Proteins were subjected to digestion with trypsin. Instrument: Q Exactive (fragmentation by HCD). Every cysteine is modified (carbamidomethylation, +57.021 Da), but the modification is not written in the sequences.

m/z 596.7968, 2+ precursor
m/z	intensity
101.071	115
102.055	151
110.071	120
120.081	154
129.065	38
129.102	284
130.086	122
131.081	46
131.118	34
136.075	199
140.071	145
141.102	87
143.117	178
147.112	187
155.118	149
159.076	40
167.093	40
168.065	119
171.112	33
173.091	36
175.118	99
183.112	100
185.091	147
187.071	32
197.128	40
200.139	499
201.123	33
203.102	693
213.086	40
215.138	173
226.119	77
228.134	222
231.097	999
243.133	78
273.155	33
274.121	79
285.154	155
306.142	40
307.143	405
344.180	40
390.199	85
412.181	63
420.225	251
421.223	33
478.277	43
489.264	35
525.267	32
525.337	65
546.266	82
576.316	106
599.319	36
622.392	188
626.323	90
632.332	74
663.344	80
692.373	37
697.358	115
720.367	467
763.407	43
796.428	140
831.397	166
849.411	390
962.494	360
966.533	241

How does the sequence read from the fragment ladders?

The precursor's neutral mass is 1191.579 Da, given m/z 596.7968 and charge 2+.

Reading the y ions from the C-terminus, with water plus a proton (19.018) as the start:
y1 147.112: +128.094 = K
y2 307.143: +160.031 = C(+57.02)
y3 420.225: +113.082 = L/I
y 576.316: +156.091 = a gap that may be R, or G + V (this step gives no order)
y 663.344: +87.028 = S
y 720.367: +57.023 = G
y 849.411: +129.044 = E
y 962.494: +113.083 = L/I
Beyond the last y ion, up to the whole peptide (MH+): 230.09 = a gap that may be E + T, or M + V (this step gives no order)

The b series is read from the N-terminus and starts from a proton (1.007):
b2 231.097: +230.090 = a gap that may be E + T, or M + V (this step gives no order)
b3 344.180: +113.083 = L/I

These singly charged ions give only part of the sequence: [230.090 Da]LEGS[156.091 Da]LCK. L = Leu or Ile.

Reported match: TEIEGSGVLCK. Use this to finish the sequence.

230.090 Da is TE, whose residues add up to 230.090.
156.091 Da is GV, whose residues add up to 156.090.
The whole peptide comes to 1191.581 Da, against 1191.579 measured.

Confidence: near certain
Peak identities: 102.06 -> imm(E), 129.10 -> y1-H2O, 130.09 -> y1-NH3, 147.11 -> y1, 159.08 -> EG-CO internal, 187.07 -> EG internal, 203.10 -> a2, 213.09 -> b2-H2O, 215.14 -> EI-CO internal, 231.10 -> b2, 243.13 -> EI internal, 274.12 -> LC internal, 307.14 -> y2, 344.18 -> b3, 420.23 -> y3, 546.27 -> y10²⁺, 576.32 -> y5, 663.34 -> y6, 720.37 -> y7, 831.40 -> y8-H2O, 849.41 -> y8, 962.49 -> y9
Likely co-fragmented peptide: NIGIVAHVDAGK (2+, m/z 597.33): 228.13 -> b2, 285.15 -> b3, 390.20 -> y4, 489.26 -> y5, 626.32 -> y6, 697.36 -> y7, 796.43 -> y8, 966.53 -> y10